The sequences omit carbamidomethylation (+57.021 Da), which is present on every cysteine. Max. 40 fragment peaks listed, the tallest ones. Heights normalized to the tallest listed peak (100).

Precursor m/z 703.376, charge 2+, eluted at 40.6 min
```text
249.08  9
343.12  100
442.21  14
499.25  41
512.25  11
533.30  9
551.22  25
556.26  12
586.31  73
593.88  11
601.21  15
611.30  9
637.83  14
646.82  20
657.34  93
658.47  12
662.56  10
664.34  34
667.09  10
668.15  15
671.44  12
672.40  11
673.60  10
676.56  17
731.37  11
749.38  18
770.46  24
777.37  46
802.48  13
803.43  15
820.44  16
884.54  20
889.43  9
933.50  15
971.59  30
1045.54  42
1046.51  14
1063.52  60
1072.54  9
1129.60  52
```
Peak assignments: y3 = 343.12, y4 = 442.21, y5 = 499.25, y6 = 586.31, y7 = 657.34, y8 = 770.46, y9 = 884.54, y10 = 971.59, y11 = 1072.54, y12 = 1129.60, y13^2 = 646.82, b7 = 749.38, b8 = 820.44, b11 = 1063.52, y13-18^2 = 637.83, b7-18 = 731.37, b8-18 = 802.48, b8-17 = 803.43, b9-18 = 889.43, b11-18 = 1045.54, a2 = 249.08, y7 isotope = 658.47
Best hit: IYGTSNLASGVPAR
Chance of being right: 99%
Alternative assignments: n/a
Calculated mass: 1404.7361 Da; Explained intensity: 71%; Cleavages seen: 11 of 13; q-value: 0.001; Observed mass: 1404.737 Da; Termini: one end was not made by the enzyme; Order not fixed by the main ion series: P12-R14

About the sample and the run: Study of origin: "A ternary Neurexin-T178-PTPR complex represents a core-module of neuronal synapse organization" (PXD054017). Species listed for the study: Mus musculus and Rattus norvegicus. Sample conditions: material: brain membrane fraction; genotype: HA-CBLN1 knock-in; treatment: affinity purification with anti-HA-CBLN1; method: Orbitrap Elite, CID top10. Protease used: trypsin. The fragment scans are low resolution (about ±0.5 m/z).